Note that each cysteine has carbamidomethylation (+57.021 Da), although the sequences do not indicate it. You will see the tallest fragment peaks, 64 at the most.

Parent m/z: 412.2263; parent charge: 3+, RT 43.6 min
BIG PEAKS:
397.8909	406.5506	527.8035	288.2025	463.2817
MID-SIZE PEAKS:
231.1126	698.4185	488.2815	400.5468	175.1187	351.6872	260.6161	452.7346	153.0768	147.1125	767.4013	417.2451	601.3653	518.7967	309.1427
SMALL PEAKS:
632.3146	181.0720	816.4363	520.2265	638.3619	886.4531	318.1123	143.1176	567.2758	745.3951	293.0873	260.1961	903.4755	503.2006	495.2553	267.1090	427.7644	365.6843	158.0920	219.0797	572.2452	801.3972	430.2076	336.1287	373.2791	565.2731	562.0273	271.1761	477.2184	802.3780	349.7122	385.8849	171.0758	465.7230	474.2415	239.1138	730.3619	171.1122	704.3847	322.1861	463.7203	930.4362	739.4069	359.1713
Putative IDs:
  (carb)-HEARPLAELR: 99%
Elemental formula: C52H87N19O16; Intensity explained: 52%; Bond coverage: 9 of 9; Observed mass: 1233.657 Da; Order not shown by the fragments: none
Peak identities:
- a1, 153.0768
- y1-NH3, 158.0920
- y1, 175.1187
- b1, 181.0720
- b4-NH3(2+), 260.6161
- y2-NH3, 271.1761
- y2, 288.2025
- b5-NH3(2+), 309.1427
- y6(2+), 349.7122
- b6-NH3(2+), 365.6843
- parent-NH3(3+), 406.5506
- y3, 417.2451
- y7(2+), 427.7644
- y8(2+), 463.2817
- b8-NH3(2+), 465.7230
- b8(2+), 474.2415
- y4, 488.2815
- y9-H2O(2+), 518.7967
- b4-NH3, 520.2265
- y9(2+), 527.8035
- y5, 601.3653
- y6, 698.4185
- b6-NH3, 730.3619
- b7-NH3, 801.3972
- b8-NH3, 930.4362

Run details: The sample was sourced from Homo sapiens. Sample conditions: strain: NB4; material: cells; medium: RPMI-1640; method: label-free nanoLC-MS/MS, Q Exactive, Top10 HCD. Protease used: trypsin. The spectra were recorded with HCD fragmentation.